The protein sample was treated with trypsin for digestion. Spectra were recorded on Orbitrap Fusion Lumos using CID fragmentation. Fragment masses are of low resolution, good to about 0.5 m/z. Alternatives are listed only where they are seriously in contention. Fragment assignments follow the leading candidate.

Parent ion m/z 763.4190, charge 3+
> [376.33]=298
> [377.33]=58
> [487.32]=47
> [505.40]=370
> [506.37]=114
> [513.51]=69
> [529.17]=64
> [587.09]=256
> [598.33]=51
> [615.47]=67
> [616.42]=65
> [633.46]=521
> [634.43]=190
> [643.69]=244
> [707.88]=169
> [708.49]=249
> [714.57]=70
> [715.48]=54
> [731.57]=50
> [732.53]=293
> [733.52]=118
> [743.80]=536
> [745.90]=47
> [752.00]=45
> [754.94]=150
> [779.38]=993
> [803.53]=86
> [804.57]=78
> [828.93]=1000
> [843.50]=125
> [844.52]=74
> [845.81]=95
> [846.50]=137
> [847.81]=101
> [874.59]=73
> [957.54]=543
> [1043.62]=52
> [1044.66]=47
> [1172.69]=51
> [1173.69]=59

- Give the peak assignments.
  376.33 y_1
377.33 y_1 iso1
487.32 y_2-H2O
505.40 y_2
506.37 y_2 iso1
587.09 b_8++
615.47 y_3-H2O
633.46 y_3
634.43 y_3 iso1
643.69 b_9++
707.88 b_10++
732.53 y_4
733.52 y_4 iso1
743.80 b_11++
779.38 b_12++
803.53 y_5
828.93 b_13++
843.50 b_5
874.59 y_6
1043.62 b_7
1172.69 b_8

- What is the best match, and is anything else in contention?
    [TMT6plex]-ENQEISLELEAAVQEK[TMT6plex] (high)

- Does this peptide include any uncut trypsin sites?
  No site was missed.

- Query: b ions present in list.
  b5, b7, b8, b9, b10, b11, b12 and b13.

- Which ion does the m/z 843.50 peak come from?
  m/z 843.50 is assigned as b_5, that is, the first 5 residues (ENQEI), charge 1+.

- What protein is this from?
  Centrosomal protein of 135 kDa (CEP135, Q66GS9), residues 833 to 848.